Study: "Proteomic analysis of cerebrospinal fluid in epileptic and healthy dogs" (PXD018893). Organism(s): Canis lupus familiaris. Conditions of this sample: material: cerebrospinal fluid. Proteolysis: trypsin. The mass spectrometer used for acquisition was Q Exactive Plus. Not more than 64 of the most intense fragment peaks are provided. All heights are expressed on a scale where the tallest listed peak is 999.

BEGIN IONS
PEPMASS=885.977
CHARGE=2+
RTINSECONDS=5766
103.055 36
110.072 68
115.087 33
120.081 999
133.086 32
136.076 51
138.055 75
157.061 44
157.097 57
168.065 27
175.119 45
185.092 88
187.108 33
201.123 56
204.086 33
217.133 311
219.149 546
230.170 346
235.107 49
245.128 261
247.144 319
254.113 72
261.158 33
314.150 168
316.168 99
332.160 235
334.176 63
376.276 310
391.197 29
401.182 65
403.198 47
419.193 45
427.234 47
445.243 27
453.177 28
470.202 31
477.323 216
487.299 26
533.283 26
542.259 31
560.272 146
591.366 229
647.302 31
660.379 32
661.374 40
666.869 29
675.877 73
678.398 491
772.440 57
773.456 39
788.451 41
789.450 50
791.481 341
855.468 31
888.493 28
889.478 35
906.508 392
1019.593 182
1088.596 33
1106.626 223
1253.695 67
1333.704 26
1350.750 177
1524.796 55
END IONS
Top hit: FVSSPFSLDLSNTK(tmt)
Certainty: very high, 99%
Formula: C78[13C]4H128N17[15N]O25 | Share of listed intensity explained: 85% | Bonds covered: 12 of 13 | Order not shown by the fragments: F1-V2
Fragment annotation:
- imm(F), 120.081
- int. SP-CO, 157.097
- int. SP, 185.092
- int. VS, 187.108
- int. SL, 201.123
- int. PF-CO, 217.133
- a(2), 219.149
- intact tag, 230.170
- int. FS, 235.107
- int. PF, 245.128
- b(2), 247.144
- int. SPF-H2O, 314.150
- b(3)-H2O, 316.168
- int. SPF, 332.160
- b(3), 334.176
- y(1), 376.276
- b(4)-H2O, 403.198
- int. SSPF, 419.193
- int. PFSL, 445.243
- y(2), 477.323
- int. PFSLD, 560.272
- y(3), 591.366
- y(4)-NH3, 661.374
- y(10)-H2O^2, 666.869
- y(10)^2, 675.877
- y(4), 678.398
- y(5), 791.481
- y(6)-H2O, 888.493
- y(6)-NH3, 889.478
- y(6), 906.508
- y(7), 1019.593
- y(8), 1106.626
- y(9), 1253.695
- y(10), 1350.750
- y(12), 1524.796